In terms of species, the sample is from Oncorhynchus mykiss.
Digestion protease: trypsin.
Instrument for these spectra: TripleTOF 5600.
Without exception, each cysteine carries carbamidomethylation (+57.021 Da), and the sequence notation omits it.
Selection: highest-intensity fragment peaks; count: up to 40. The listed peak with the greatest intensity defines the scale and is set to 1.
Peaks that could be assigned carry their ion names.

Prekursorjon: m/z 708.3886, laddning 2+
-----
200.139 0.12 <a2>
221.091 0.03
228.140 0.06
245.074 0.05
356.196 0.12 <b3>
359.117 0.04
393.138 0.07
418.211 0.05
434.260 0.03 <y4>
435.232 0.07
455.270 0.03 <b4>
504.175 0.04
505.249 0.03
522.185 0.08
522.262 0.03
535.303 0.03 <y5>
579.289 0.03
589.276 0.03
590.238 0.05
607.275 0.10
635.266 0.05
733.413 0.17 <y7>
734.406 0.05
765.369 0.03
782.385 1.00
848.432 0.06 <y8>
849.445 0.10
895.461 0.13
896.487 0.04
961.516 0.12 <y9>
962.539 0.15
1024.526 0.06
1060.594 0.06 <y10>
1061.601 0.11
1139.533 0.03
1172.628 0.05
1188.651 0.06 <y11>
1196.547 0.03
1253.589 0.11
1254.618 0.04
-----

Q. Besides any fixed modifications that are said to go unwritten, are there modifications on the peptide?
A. None.

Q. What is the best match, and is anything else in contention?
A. NLQVIDPTTSSLK
ID confidence: 99%

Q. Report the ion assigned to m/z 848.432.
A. m/z 848.432 = y8; the last 8 residues (DPTTSSLK), charge 1+.

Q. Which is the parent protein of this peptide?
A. Collagen alpha-1(XII) chain (A0A8C7QTA8), residues 2325 to 2337 (not unique: other genes encoding it, 2).

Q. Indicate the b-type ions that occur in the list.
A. b3 and b4.

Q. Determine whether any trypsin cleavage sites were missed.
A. There are none.